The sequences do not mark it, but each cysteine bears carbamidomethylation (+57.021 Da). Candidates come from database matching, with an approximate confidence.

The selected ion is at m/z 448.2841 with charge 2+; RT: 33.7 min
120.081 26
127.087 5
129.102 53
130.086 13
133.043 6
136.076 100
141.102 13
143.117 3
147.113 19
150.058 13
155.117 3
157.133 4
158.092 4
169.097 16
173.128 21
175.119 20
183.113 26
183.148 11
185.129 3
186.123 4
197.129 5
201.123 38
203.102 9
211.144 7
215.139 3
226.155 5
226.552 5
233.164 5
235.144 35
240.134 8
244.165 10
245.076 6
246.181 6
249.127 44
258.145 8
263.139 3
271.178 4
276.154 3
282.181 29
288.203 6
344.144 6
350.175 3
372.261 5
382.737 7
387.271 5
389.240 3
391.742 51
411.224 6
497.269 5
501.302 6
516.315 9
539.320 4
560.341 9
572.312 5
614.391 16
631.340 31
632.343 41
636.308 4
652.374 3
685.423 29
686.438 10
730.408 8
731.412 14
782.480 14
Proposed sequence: LPALEKPK (confident)
Mods: none; Monoisotopic mass: 894.5539 Da; Precursor mass error: -0.2 ppm; Matched intensity: 32%; Bonds covered: 7 of 7; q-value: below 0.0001; Source protein: Ferritin (Ferpe_0764, H9UBI8); Position in protein: 69-76; Observed mass: 894.554 Da; Cleavage: one end was not made by the enzyme; Residues whose order the peaks leave open: none
Peak assignments:
120.081 26 unassigned
127.087 5 unassigned
129.102 53 y1-H2O
130.086 13 y1-NH3
133.043 6 unassigned
136.076 100 unassigned
141.102 13 unassigned
143.117 3 unassigned
147.113 19 y1
150.058 13 unassigned
155.117 3 unassigned
157.133 4 unassigned
158.092 4 unassigned
169.097 16 unassigned
173.128 21 unassigned
175.119 20 unassigned
183.113 26 unassigned
183.148 11 a2
185.129 3 unassigned
186.123 4 unassigned
197.129 5 unassigned
201.123 38 unassigned
203.102 9 unassigned
211.144 7 b2
215.139 3 unassigned
226.155 5 y2-H2O
226.552 5 unassigned
233.164 5 unassigned
235.144 35 unassigned
240.134 8 unassigned
244.165 10 y2
245.076 6 unassigned
246.181 6 unassigned
249.127 44 unassigned
258.145 8 unassigned
263.139 3 unassigned
271.178 4 unassigned
276.154 3 unassigned
282.181 29 b3
288.203 6 unassigned
344.144 6 unassigned
350.175 3 unassigned
372.261 5 y3
382.737 7 y7-H2O^2+
387.271 5 unassigned
389.240 3 unassigned
391.742 51 y7^2+
411.224 6 internal-PALE
497.269 5 unassigned
501.302 6 y4
516.315 9 unassigned
539.320 4 internal-PALEK
560.341 9 unassigned
572.312 5 unassigned
614.391 16 y5
631.340 31 unassigned
632.343 41 unassigned
636.308 4 unassigned
652.374 3 unassigned
685.423 29 y6
686.438 10 unassigned
730.408 8 unassigned
731.412 14 unassigned
782.480 14 y7

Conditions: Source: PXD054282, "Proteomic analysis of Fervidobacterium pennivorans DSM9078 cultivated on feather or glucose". This one is from Fervidobacterium pennivorans DSM 9078. Recorded for this sample: strain: DSM 9078; genome: CP003260. Proteolysis: trypsin. Data acquired on Orbitrap Exploris 480.